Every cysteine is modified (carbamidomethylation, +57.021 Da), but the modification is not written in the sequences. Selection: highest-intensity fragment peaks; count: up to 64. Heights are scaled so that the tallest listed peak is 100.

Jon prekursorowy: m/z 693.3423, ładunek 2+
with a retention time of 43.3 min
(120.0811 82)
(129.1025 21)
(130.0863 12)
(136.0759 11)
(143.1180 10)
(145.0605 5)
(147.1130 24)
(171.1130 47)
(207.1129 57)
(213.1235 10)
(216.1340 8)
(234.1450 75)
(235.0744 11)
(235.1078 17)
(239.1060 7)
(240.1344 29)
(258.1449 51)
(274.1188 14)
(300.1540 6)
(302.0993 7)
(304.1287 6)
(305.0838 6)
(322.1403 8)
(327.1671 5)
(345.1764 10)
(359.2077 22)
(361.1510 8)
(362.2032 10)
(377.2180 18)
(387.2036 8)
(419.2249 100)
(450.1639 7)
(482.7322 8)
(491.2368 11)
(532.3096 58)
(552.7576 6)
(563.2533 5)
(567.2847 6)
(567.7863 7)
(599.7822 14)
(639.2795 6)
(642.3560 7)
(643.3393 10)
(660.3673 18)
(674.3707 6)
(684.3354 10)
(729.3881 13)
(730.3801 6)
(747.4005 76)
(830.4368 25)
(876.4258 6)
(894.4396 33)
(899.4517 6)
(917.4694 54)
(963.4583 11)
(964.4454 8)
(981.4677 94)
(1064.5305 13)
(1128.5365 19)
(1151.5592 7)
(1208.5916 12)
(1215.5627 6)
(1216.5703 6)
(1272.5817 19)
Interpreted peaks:
120.0811  imm. F
129.1025  y1-H2O
130.0863  y1-NH3
143.1180  a2
145.0605  int. GS
147.1130  y1
171.1130  b2
207.1129  int. SF-CO
216.1340  y2-H2O
234.1450  y2
235.0744  int. SM(ox)
235.1078  int. SF
240.1344  b3-H2O
258.1449  b3
304.1287  int. SFS-H2O
322.1403  int. SFS
345.1764  y3-NH3
362.2032  y3
387.2036  b4-H2O
419.2249  y4
450.1639  int. SM(ox)SQ
491.2368  y9++
532.3096  y5
639.2795  b6
642.3560  y6-H2O
643.3393  y6-NH3
660.3673  y6
684.3354  precursor-H2O++
729.3881  y7-H2O
730.3801  y7-NH3
747.4005  y7
830.4368  y8-CH4SO
876.4258  y8-H2O
894.4396  y8
917.4694  y9-CH4SO
963.4583  y9-H2O
964.4454  y9-NH3
981.4677  y9
1064.5305  y10-CH4SO
1128.5365  y10
1208.5916  y12-CH4SO
1215.5627  y11
1216.5703  y11 iso1
1272.5817  y12
Call: LGSFSM(ox)SQLGQSK 0.99
Precursor mass error: +3.2 ppm; Share of listed intensity explained: 86%; Bonds covered: 12 of 12; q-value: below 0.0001; Neutral mass: 1384.670 Da; Stretches of unproven order: none

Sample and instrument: Sample details: organism: Arabidopsis thaliana; strain: Col-0; material: purified chloroplasts from rosette leaves; time: about 9 weeks after sowing; medium: potting mix, short day (10 h light); extract: PreOmics iST lysis, S-trap tryptic digest. enzyme=trypsin. Fragment spectra were generated by HCD and measured on Q Exactive HF.